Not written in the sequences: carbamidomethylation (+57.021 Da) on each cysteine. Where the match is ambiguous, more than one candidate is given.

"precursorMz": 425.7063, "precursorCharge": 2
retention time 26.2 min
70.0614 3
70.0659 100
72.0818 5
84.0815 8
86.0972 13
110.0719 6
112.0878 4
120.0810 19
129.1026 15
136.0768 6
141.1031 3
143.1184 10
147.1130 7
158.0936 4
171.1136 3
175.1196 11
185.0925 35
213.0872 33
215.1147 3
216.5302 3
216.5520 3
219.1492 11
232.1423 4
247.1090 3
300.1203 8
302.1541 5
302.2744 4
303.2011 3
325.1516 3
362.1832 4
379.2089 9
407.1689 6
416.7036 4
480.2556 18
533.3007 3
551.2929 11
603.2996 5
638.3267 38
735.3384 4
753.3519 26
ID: PDSATFGR
Confidence in the match: near certain, 99%
Not ruled out: none
PTMs: none; Calculated mass: 849.3981 Da; Mass error: -0.0 ppm; Share of listed intensity explained: 73%; Backbone bonds with an ion: 7 of 7; Protein match: Catalase is an enzyme, present in all aerobic cells, that decomposes hydrogen peroxide to molecular (CAT, D8LN39); Order not shown by the fragments: none
Fragment ions: 70.0659 is Imm-P; 112.0878 is Imm-R-NH3; 120.0810 is Imm-F; 158.0936 is y1-NH3; 175.1196 is y1; 185.0925 is a2; 213.0872 is b2; 215.1147 is y2-NH3; 232.1423 is y2; 300.1203 is b3; 362.1832 is y3-NH3; 379.2089 is y3; 416.7036 is precursor-H2O²⁺; 480.2556 is y4; 551.2929 is y5; 638.3267 is y6; 735.3384 is y7-H2O; 753.3519 is y7

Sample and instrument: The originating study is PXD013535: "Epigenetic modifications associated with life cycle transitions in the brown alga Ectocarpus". The sample was prepared from Ectocarpus siliculosus. Recorded for this sample: strain: Ec32; material: histones from isolated nuclei; extract: acid-extracted histones, SDS-PAGE gel band, protease digest. Enzymatic digestion was performed using trypsin. Which instrument and fragmentation? Q Exactive HF-X and HCD.